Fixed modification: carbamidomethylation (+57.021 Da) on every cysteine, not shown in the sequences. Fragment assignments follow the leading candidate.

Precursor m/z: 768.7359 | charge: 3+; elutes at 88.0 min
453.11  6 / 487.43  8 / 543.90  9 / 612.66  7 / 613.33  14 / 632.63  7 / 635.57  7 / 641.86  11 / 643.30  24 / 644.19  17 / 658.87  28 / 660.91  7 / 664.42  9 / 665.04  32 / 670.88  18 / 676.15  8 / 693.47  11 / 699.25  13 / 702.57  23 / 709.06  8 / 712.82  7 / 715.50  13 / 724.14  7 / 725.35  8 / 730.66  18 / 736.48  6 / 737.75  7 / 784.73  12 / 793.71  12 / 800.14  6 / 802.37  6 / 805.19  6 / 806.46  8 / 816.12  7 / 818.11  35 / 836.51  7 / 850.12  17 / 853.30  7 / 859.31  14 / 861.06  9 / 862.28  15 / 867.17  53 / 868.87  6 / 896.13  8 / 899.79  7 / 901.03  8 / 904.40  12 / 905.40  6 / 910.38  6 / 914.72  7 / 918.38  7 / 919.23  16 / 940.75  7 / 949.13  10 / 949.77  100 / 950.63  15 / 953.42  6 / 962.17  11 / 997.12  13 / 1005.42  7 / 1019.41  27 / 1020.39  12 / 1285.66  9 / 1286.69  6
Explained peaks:
b17^3: 641.86
y11^2: 643.30
b18^3: 670.88
y18^3: 676.15
y19^3: 730.66
b14^2: 793.71
y7: 806.46
y15^2: 836.51
b15^2: 862.28
y16^2: 901.03
b8: 904.40
b8 iso1: 905.40
y17^2: 949.77
b17^2: 962.17
b9: 1019.41
b9 iso1: 1020.39
y11: 1285.66
y11 iso1: 1286.69
Potential peptides:
- DYKPELASDPIIRSHLSSLY | almost certain
Molecular formula: C104H162N26O33; Calculated mass: 2303.1798 Da; Precursor mass error: +2.6 ppm; Backbone bonds with an ion: 12 of 19; Measured neutral mass: 2303.186 Da; Residues whose order the peaks leave open: L6-S8, P10-R13, L16-S17, L19-Y20

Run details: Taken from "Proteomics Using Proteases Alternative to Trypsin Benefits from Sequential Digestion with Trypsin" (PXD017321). The origin of the sample is Schizosaccharomyces pombe OY26. The sample: strain: oy26; material: whole cell lysate; extract: in-gel digest with AspN. The peptides result from digestion with Asp-N. Acquisition details: instrument LTQ Orbitrap Elite, fragmentation CID. Expect fragment mass errors of up to 0.5 m/z.